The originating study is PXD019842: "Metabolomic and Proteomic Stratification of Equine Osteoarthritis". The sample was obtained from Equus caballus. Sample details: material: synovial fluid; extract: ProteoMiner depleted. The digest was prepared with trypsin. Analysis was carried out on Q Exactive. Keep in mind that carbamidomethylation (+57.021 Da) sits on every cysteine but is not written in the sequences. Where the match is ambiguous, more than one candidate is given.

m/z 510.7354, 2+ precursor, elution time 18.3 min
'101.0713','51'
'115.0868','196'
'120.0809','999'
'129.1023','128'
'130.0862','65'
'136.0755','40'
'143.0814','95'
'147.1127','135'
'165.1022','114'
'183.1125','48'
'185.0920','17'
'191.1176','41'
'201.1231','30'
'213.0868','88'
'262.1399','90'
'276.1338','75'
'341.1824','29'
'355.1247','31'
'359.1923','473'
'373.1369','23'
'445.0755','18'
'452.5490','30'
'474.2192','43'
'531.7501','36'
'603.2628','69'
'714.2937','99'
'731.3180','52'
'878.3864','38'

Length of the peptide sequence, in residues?
It has 9 residues.

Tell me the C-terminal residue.
Lysine, symbol K.

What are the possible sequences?
AAFQEDPDK (prob. 99%)

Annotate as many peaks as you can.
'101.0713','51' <imm Q>
'115.0868','196' <a2>
'120.0809','999' <imm F>
'129.1023','128' <y1-H2O>
'130.0862','65' <y1-NH3>
'136.0755','40' <?>
'143.0814','95' <b2>
'147.1127','135' <y1>
'165.1022','114' <?>
'183.1125','48' <?>
'185.0920','17' <int. DP-CO>
'191.1176','41' <?>
'201.1231','30' <?>
'213.0868','88' <int. DP>
'262.1399','90' <y2>
'276.1338','75' <int. FQ>
'341.1824','29' <y3-H2O>
'355.1247','31' <int. QED-H2O>
'359.1923','473' <y3>
'373.1369','23' <int. QED>
'445.0755','18' <?>
'452.5490','30' <?>
'474.2192','43' <y4>
'531.7501','36' <?>
'603.2628','69' <y5>
'714.2937','99' <y6-NH3>
'731.3180','52' <y6>
'878.3864','38' <y7>

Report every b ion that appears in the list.
b2.

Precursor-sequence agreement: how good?
m/z calculated: 510.7353. Resulting error: +0.3 ppm.